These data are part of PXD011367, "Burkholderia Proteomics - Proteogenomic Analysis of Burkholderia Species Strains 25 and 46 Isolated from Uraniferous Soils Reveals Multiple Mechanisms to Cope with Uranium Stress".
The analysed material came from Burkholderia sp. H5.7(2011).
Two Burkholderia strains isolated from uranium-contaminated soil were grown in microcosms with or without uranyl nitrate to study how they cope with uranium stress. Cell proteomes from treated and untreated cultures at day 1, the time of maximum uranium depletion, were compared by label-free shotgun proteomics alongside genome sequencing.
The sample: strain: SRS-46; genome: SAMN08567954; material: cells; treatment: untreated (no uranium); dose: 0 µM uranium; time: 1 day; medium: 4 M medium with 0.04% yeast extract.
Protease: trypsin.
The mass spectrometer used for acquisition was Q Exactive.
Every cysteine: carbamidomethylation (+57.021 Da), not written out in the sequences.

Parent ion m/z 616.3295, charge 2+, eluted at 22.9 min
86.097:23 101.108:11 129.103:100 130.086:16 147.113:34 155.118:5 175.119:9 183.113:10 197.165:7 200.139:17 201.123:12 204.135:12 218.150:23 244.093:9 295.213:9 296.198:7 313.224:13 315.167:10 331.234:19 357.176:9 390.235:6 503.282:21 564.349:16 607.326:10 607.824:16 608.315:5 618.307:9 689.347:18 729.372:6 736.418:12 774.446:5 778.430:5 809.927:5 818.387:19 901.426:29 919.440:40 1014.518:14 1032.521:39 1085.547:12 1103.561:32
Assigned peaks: y1 at 147.113 | y2 at 218.150 | y3 at 331.234 | y5 at 503.282 | y6 at 618.307 | y7 at 689.347 | y8 at 818.387 | y9 at 919.440 | y10 at 1032.521 | y11 at 1103.561 | b2 at 200.139 | b3 at 313.224 | b7 at 729.372 | b9 at 901.426 | b10 at 1014.518 | b11 at 1085.547 | y1-H2O at 129.103 | y1-NH3 at 130.086 | y2-NH3 at 201.123 | b2-NH3 at 183.113 | b3-H2O at 295.213 | b3-NH3 at 296.198 | a1 at 101.108 | precursor-H2O(2+) at 607.326 | internal ADG at 244.093 | internal GDLA at 357.176 | Imm-L/I at 86.097
Ranked matches:
1. KALTEADGDLAK 0.99
PTMs: none
Bond coverage: 10 of 11
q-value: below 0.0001
Neutral mass: 1230.644 Da